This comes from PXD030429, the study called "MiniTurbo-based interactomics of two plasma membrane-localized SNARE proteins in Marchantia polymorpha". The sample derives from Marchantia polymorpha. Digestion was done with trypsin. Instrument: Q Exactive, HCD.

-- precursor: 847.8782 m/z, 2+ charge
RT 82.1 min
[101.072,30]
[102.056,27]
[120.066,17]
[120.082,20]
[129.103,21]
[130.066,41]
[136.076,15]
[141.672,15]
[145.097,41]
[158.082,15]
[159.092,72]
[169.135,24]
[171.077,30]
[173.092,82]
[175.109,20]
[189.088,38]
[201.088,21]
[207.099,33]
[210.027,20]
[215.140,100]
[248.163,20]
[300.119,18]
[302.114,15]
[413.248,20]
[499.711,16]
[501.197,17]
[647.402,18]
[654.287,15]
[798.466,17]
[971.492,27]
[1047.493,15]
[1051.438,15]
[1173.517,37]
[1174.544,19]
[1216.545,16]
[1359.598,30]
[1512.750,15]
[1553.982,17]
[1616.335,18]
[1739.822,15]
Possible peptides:
* TATTEDRPVSDWEST: uncertain
Measured neutral mass: 1693.742 Da
Matched peaks:
| m/z | ion |
|---|---|
| 173.092 | b2+ |
| 159.092 | immonium W |
| 145.097 | a2+ |
| 189.088 | y2-H2O+ |
| 1173.517 | b11+ |
| 207.099 | y2+ |
| 1359.598 | b12+ |
| 971.492 | b9+ |
| 102.056 | y1-H2O+ |
| 120.066 | y1+ |